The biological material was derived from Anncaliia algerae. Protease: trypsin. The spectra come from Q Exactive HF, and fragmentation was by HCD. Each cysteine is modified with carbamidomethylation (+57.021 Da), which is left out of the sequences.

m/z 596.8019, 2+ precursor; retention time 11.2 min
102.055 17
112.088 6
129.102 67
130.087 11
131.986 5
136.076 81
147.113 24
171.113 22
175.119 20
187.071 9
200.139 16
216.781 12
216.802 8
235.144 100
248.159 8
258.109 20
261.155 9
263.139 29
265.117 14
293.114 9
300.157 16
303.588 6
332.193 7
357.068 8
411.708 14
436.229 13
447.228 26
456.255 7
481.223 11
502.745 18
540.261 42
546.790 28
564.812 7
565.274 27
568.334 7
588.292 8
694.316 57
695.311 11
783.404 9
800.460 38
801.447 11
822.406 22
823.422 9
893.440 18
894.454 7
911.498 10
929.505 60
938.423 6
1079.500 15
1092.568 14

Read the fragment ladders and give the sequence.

The precursor m/z of 596.8019 at charge 2+ translates to a neutral mass of 1191.589 Da.

The y ions, taken from the C-terminus, build up from water plus a proton (19.018):
y1 175.119: +156.101 = R
y3 436.229: +261.110 = maybe F + N; order not shown
y4 565.274: +129.045 = E
y5 694.316: +129.042 = E
y6 822.406: +128.090 = K
y7 893.440: +71.034 = A
y(n) 1079.500: +186.060 = maybe W, or A + D, or E + G; order not shown
Mass difference, last y ion to MH+: 113.10 = L/I

b ladder (N-terminus first), start = proton (1.007):
b2 171.113: +170.106 = maybe A + V, or G + L/I; order not shown
b3 300.157: +129.044 = E

Between the cleavages of b 171.113 and y 1079.500, by the precursor mass: 57.01 = G

Result: LGEAKEE{261.110}R, incomplete where a mass is shown. I and L are not distinguished.

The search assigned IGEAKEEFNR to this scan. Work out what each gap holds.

FN accounts for the 261.110 gap (calc. 261.111).
Calculated mass 1191.588 Da; observed 1191.589 Da.

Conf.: confident
Fragment matches: imm(E) (102.06), imm(R-NH3) (112.09), b2 (171.11), y1 (175.12), internal-GEA (258.11), b3 (300.16), y6++ (411.71), y3 (436.23), y7++ (447.23), y8-H2O++ (502.75), y9++ (540.26), y4 (565.27), prec-NH3++ (588.29), y5 (694.32), y6 (822.41), y7 (893.44), y9 (1079.50)